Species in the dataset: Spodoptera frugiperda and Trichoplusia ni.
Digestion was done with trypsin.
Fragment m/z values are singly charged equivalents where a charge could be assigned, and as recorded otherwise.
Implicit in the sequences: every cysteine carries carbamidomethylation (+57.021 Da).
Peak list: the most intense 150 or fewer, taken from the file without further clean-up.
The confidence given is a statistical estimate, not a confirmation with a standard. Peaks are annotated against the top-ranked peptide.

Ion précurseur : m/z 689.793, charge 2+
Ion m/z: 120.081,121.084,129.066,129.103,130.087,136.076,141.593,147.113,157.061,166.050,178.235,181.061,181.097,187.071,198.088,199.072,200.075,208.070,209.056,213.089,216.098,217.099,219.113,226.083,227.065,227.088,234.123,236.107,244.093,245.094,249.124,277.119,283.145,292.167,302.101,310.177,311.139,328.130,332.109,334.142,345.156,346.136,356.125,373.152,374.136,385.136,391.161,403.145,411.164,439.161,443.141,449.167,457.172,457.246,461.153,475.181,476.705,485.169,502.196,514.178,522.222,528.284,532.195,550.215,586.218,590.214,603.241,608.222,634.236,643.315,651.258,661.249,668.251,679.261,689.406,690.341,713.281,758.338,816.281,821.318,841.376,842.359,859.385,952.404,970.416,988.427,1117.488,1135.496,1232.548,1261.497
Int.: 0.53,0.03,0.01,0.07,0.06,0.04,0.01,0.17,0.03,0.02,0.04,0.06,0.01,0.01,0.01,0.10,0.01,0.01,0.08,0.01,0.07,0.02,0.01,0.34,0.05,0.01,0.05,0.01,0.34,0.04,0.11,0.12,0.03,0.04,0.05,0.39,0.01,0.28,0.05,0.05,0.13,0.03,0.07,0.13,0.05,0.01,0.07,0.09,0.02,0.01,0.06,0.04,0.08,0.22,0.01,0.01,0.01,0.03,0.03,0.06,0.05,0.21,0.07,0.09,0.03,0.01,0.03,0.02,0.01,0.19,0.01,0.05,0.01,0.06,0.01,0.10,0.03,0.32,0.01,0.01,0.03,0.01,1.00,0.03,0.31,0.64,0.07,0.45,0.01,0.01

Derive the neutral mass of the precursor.
1377.571 Da, i.e. (m/z − 1.00728) × 2.

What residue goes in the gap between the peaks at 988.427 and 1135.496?
Gap of 147.069 observed, consistent with residue mass 147.068 for phenylalanine (F).

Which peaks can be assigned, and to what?
y1+ +K (147.113) | y2+ +Y (310.177) | y3+ +F (457.246) | y4+ +A (528.284) | y5+ +D (643.315) | y6+ +D (758.338) | y7+ +T (859.385) | y8+ +E (988.427) | y9+ +F (1135.496) | b2+ +EN (244.093) | b3+ +F (391.161) | y1-H2O+ (129.103) | y1-NH3+ (130.087) | y2-H2O+ (292.167) | y7-H2O+ (841.376) | y7-NH3+ (842.359) | y8-H2O+ (970.416) | y9-H2O+ (1117.488) | b2-H2O+ (226.083) | b2-NH3+ (227.065) | b3-H2O+ (373.152) | b3-NH3+ (374.136) | b4-H2O+ (502.196) | b5-H2O+ (603.241) | a2+ (216.098) | internal DA (187.071) | internal AF (219.113) | internal FE-CO (249.124) | internal FE (277.119) | internal FY-CO (283.145) | internal DDA (302.101) | internal FY (311.139) | internal TDD (332.109) | internal DAF (334.142) | internal TDDA (403.145) | internal DDAF (449.167) | internal ETDD (461.153) | F immonium (120.081) | Y immonium (136.076) | F immonium 13C (121.084) | a2+ 13C (217.099) | b2-H2O+ 13C (227.088) | b2+ 13C (245.094)

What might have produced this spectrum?
1. ENFETDDAFYK 99%

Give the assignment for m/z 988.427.
At m/z 988.427 the ion is y8+, which denotes the last 8 residues (ETDDAFYK), charge 1+.

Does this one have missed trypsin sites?
No.